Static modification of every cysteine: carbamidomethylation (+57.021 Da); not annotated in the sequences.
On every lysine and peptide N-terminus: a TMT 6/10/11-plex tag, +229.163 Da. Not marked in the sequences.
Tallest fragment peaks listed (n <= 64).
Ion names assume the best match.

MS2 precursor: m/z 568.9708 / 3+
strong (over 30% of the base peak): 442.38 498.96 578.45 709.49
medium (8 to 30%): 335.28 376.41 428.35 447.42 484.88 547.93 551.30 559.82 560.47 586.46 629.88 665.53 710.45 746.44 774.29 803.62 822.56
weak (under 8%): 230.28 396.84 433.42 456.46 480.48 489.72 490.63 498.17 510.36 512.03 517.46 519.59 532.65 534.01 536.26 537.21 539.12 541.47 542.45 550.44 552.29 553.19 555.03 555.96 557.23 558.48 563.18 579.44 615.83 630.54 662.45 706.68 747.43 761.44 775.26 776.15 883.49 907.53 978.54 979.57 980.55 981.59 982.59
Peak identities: [(376.41, "y1"), (442.38, "b6²⁺"), (447.42, "y2"), (480.48, "y6²⁺"), (498.96, "b7²⁺"), (560.47, "y7²⁺ or y3-H2O"), (578.45, "y3"), (579.44, "y3 M+1"), (586.46, "b4"), (629.88, "b9²⁺"), (665.53, "b10²⁺"), (709.49, "y4"), (710.45, "y4 M+1"), (746.44, "b5"), (747.43, "b5 M+1"), (822.56, "y5"), (883.49, "b6"), (978.54, "b7-H2O")]
Likeliest peptide: GLGECHLMMAK, probability 99%
Share of listed intensity explained: 61%
Measured neutral mass: 1703.891 Da
Residues the ladder does not order: G1-E4

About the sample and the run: The specimen is from Homo sapiens. Peptides were produced with trypsin as the protease. Peptides were fragmented with CID and the spectra were recorded on Orbitrap Fusion Lumos. Fragments were measured at unit resolution, so match them within 0.5 m/z.